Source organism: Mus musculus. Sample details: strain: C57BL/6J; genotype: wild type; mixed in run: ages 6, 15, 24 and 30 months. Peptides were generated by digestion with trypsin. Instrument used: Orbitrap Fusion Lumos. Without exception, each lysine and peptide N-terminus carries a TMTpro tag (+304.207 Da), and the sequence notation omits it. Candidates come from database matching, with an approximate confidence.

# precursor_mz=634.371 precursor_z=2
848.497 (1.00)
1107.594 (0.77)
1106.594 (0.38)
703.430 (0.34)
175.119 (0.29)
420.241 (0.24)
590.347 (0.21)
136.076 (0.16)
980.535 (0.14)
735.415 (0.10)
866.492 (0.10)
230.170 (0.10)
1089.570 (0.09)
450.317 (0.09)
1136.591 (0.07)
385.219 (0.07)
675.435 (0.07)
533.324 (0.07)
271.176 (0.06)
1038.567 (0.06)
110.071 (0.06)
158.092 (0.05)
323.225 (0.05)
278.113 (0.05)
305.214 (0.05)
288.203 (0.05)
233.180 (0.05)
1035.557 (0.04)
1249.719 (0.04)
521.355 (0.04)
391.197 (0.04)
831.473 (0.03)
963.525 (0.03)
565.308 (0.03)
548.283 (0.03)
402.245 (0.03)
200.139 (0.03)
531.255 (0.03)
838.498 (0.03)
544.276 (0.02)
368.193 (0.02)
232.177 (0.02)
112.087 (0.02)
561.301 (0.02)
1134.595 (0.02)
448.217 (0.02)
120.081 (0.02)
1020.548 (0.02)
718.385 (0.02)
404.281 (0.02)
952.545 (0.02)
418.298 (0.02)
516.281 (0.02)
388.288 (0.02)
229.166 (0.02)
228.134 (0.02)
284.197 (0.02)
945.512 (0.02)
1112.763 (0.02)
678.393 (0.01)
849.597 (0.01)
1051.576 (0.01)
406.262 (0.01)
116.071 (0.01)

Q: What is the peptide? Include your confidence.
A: DIGLYNLR
Certainty: 0.99

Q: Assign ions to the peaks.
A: imm(R-NH3) = 112.087, imm(Y) = 136.076, y1-NH3 = 158.092, y1 = 175.119, int. NL-CO = 200.139, int. NL = 228.134, y2-NH3 = 271.176, int. YN = 278.113, int. IGL = 284.197, y2 = 288.203, whole tag = 305.214, y3-NH3 = 385.219, int. LYN = 391.197, y3 = 402.245, b1 = 420.241, int. GLYN = 448.217, b2 = 533.324, y4-NH3 = 548.283, y4 = 565.308, b3 = 590.347, a4 = 675.435, y5 = 678.393, b4 = 703.430, y6-NH3 = 718.385, y6 = 735.415, y7-NH3 = 831.473, a5 = 838.498, y7 = 848.497, b5 = 866.492, a6 = 952.545, b6 = 980.535

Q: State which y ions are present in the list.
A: y1, y2, y3, y4, y5, y6 and y7.

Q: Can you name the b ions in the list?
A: b1, b2, b3, b4, b5 and b6.

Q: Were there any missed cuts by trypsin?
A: Missed cleavages: none.